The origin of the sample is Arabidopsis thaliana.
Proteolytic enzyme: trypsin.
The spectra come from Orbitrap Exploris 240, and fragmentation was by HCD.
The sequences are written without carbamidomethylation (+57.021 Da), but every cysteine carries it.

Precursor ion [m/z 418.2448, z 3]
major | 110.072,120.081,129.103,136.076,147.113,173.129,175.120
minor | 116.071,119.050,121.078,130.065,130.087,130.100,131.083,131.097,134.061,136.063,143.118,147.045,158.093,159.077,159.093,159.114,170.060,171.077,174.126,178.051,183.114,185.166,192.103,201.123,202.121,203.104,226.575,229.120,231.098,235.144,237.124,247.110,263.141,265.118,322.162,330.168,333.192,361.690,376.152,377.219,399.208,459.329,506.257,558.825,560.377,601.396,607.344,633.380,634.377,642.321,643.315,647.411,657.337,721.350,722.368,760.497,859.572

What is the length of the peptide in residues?
Peptide length = 11 residues.

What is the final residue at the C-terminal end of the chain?
It is lysine (K).

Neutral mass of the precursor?
1251.713 Da = 3 × (m/z − 1.00728).

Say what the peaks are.
147.113 y1, 459.329 y4, 560.377 y5, 647.411 y6, 760.497 y7, 859.572 y8, 265.118 b2, 129.103 y1-H2O, 130.087 y1-NH3, 247.110 b2-H2O, 376.152 b3-H2O, 237.124 a2, 330.168 int TEV, 136.076 imm(Y)

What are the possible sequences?
  YTEVISTALKK: almost certain, 99%

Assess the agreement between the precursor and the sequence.
The error is +4.1 ppm, given a calculated m/z of 418.2431.

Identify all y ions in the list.
y1, y4, y5, y6, y7 and y8.